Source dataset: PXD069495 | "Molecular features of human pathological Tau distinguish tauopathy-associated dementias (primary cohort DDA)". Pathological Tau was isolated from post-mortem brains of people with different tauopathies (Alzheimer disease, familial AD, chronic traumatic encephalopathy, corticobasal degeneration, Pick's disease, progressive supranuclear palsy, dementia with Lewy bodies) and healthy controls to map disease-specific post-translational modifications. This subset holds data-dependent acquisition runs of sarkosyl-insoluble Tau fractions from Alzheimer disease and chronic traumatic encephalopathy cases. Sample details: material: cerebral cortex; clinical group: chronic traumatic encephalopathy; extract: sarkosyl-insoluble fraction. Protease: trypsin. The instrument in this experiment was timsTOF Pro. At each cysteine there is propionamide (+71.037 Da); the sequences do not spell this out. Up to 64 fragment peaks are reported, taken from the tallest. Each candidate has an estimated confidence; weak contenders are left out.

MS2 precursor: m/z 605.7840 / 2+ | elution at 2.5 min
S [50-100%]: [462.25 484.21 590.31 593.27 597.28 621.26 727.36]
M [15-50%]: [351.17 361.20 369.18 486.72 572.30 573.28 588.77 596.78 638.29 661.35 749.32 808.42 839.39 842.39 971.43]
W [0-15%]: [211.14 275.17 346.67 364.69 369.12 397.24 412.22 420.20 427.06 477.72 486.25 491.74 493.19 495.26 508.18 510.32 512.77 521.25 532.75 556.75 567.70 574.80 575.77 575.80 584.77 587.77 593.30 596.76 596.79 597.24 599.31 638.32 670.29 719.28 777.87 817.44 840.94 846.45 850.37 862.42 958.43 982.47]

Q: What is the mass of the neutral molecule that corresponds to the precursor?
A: The calculation (m/z − 1.00728) × 2 returns 1209.553 Da.

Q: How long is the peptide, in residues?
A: Residues: 9.

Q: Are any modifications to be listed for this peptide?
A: Yes, namely cyclisation to pyroglutamate on the N-terminus.

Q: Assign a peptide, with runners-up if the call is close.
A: [-17.0265]-QKEDHQTWR
Confidence in the match: near certain

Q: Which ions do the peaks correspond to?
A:
m/z 351.17: b3-18
m/z 361.20: y2
m/z 369.18: b3
m/z 462.25: y3
m/z 484.21: b4
m/z 572.30: y4-18
m/z 573.28: y4-17
m/z 590.31: y4
m/z 593.27: a5
m/z 596.78: precursor-18^2
m/z 597.28: precursor-17^2
m/z 621.26: b5
m/z 727.36: y5
m/z 749.32: b6
m/z 842.39: y6
m/z 850.37: b7
m/z 971.43: y7

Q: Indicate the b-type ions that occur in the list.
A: b3, b4, b5, b6 and b7.

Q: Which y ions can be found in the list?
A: y2, y3, y4, y5, y6 and y7.

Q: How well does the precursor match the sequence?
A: Calc. m/z 605.7836, error +0.6 ppm.

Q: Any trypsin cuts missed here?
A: Uncut after K2; total 1.